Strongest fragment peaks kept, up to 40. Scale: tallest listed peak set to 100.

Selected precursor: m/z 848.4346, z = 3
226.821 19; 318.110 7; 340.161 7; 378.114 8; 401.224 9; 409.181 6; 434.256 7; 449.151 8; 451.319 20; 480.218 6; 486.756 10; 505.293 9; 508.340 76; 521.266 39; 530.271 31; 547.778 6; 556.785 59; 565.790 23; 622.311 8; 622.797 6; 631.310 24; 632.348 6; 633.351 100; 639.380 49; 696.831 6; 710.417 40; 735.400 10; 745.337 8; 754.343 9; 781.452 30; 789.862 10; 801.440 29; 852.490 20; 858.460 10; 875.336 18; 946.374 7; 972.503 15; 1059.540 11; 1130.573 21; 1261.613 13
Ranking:
- (tmtpro)-EAQPAGNSAMMDALAAAMGK(tmtpro) (0.99)
Calculated mass: 2542.2839 Da | Error: -0.8 ppm | Explained intensity: 60% | Bonds covered: 15 of 19 | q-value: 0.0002 | Neutral mass: 2542.282 Da | Order not fixed by the main ion series: P4-A5, M11-L14
Identified fragments: 451.319 is y1+, 508.340 is y2+, 639.380 is y3+, 710.417 is y4+, 781.452 is y5+, 852.490 is y6+, 434.256 is b1+, 505.293 is b2+, 633.351 is b3+, 801.440 is b5+, 858.460 is b6+, 972.503 is b7+, 1059.540 is b8+, 1130.573 is b9+, 1261.613 is b10+, 318.110 is int MDA, 340.161 is int PAGN, 378.114 is int MMD, 449.151 is int AMMD

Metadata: Enzyme used for proteolysis: trypsin. Spectra from Orbitrap Fusion Lumos.